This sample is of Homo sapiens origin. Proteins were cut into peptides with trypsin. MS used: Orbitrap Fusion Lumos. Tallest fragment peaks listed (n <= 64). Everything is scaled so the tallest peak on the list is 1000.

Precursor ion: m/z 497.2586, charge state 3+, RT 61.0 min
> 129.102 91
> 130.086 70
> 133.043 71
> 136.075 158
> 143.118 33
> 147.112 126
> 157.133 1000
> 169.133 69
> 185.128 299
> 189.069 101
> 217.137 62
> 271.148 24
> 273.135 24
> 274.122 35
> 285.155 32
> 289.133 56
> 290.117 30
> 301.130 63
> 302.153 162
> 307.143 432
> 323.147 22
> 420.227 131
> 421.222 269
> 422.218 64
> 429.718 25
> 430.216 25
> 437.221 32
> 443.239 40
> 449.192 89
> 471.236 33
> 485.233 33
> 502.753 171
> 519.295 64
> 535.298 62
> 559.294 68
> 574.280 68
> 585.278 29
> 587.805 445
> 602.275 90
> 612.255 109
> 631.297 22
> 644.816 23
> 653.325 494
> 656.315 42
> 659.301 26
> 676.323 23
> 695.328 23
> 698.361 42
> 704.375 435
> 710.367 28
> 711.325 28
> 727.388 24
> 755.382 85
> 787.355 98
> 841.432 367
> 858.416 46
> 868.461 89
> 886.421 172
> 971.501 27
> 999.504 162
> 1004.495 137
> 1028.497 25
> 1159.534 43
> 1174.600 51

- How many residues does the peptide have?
  Length: 13 residues.

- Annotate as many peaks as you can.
  - y1-H2O+, 129.102
- y1-NH3+, 130.086
- immonium C(cam), 133.043
- immonium Y, 136.075
- y1+, 147.112
- a2+, 157.133
- b2+, 185.128
- MG internal, 189.069
- YH-CO internal, 273.135
- LC(cam) internal, 274.122
- GQV internal, 285.155
- y2-H2O+, 289.133
- y2-NH3+, 290.117
- YH internal, 301.130
- LMG internal, 302.153
- y2+, 307.143
- HGQ internal, 323.147
- y3+, 420.227
- y7++, 421.222
- GLYH internal, 471.236
- y8++, 502.753
- y4+, 519.295
- y9++, 559.294
- y10++, 587.805
- y11-NH3++, 644.816
- y11++, 653.325
- y6+, 704.375
- y7+, 841.432
- y8+, 1004.495
- y10+, 1174.600

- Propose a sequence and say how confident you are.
  ALMGLYHGQVLC(cam)K (99%)